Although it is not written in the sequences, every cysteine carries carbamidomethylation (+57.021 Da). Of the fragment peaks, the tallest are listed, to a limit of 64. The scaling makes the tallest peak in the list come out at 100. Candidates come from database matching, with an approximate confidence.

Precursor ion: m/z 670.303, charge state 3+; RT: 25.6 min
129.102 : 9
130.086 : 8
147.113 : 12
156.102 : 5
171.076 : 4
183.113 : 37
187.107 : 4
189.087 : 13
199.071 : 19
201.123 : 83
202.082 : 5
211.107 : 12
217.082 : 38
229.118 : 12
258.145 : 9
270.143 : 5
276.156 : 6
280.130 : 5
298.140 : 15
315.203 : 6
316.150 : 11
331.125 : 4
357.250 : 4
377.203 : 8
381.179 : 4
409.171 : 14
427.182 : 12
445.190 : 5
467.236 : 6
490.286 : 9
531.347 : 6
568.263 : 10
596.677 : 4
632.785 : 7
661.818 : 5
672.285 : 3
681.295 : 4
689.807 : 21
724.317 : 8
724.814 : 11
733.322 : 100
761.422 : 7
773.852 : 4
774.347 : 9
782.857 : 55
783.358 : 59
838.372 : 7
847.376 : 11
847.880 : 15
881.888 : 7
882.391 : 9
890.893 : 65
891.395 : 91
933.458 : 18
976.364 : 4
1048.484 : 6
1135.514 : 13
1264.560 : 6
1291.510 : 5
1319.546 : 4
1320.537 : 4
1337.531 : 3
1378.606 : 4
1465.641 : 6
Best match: EVSEVSNESDGDRDLTEK (0.99)
Modified residues: none | Theoretical neutral mass: 2007.8869 Da | Intensity explained: 87% | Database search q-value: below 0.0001 | Protein match: K(+) efflux antiporter 2 (KIW84_033671, A0A9D4XWH9) | Species: Pisum sativum | Order not fixed by the main ion series: E1-V2, G11-D14
Ion assignments: 129.102 = y1-H2O, 130.086 = y1-NH3, 147.113 = y1, 187.107 = VS internal, 189.087 = SE-CO internal, 199.071 = SE-H2O internal, 201.123 = a2, 202.082 = SN internal, 211.107 = b2-H2O, 217.082 = SE internal, 229.118 = b2, 258.145 = y2-H2O, 276.156 = y2, 298.140 = b3-H2O, 316.150 = b3, 331.125 = SNE internal, 377.203 = y3, 427.182 = b4-H2O, 445.190 = b4, 467.236 = y8 2+, 490.286 = y4, 568.263 = y10 2+, 632.785 = y11 2+, 681.295 = y12-NH3 2+, 689.807 = y12 2+, 724.317 = y13-H2O 2+, 724.814 = y13-NH3 2+, 733.322 = y13 2+, 773.852 = y14-H2O 2+, 774.347 = y14-NH3 2+, 782.857 = y14 2+, 783.358 = y14 2+ M+1, 838.372 = y15-H2O 2+, 847.376 = y15 2+, 847.880 = y15 2+ M+1, 881.888 = y16-H2O 2+, 882.391 = y16-H2O 2+ M+1, 890.893 = y16 2+, 891.395 = y16 2+ M+1, 933.458 = y8, 1048.484 = y9, 1135.514 = y10, 1264.560 = y11, 1378.606 = y12, 1465.641 = y13

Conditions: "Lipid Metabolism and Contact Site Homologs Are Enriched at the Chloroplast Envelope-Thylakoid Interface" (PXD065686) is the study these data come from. Taxon: Lathyrus oleraceus. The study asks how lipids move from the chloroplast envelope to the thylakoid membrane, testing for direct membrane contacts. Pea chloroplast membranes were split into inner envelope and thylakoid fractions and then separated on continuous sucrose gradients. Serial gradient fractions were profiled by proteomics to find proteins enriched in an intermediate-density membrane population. Experimental condition: material: chloroplast membrane fraction; extract: sucrose gradient membrane fraction, in-gel tryptic digest. Proteolysis: trypsin. What were the spectra measured on? Orbitrap Eclipse.